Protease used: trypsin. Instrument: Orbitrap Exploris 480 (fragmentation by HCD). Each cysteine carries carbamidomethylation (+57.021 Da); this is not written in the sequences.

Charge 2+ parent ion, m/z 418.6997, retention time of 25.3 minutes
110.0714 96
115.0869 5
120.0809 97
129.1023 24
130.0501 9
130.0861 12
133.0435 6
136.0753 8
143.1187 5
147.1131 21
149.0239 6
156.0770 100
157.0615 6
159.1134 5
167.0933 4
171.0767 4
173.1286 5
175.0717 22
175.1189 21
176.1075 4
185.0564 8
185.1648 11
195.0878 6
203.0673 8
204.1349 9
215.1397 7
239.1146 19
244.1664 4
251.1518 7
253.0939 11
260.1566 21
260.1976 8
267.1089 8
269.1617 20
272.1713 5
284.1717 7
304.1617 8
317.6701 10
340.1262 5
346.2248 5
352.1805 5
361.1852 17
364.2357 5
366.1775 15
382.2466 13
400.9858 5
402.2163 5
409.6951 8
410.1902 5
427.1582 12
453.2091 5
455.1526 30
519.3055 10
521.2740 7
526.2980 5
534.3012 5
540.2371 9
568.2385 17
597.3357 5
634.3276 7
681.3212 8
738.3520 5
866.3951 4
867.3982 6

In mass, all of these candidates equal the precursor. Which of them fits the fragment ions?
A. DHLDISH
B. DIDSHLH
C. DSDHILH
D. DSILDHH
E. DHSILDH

Choose C, DSDHILH. Ion types: b and y; matched: 5 for A, 5 for B, 12 for C, 6 for D and 6 for E.

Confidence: 0.99
Ion assignments: 156.0770 (y1 +H); 269.1617 (y2 +L); 382.2466 (y3 +I); 519.3055 (y4 +H); 260.1566 (y4^2); 634.3276 (y5 +D); 317.6701 (y5^2); 361.1852 (y6^2 +S); 203.0673 (b2 +DS); 455.1526 (b4 +DH); 568.2385 (b5 +I); 681.3212 (b6 +L); 251.1518 (y2-H2O); 364.2357 (y3-H2O); 352.1805 (y6-H2O^2); 185.0564 (b2-H2O); 175.0717 (a2); 427.1582 (a4); 409.6951 (prec-H2O^2); 410.1902 (prec-NH3^2); 253.0939 (internal-DH); 340.1262 (internal-SDH); 366.1775 (internal-DHI); 453.2091 (internal-SDHI); 110.0714 (imm. H)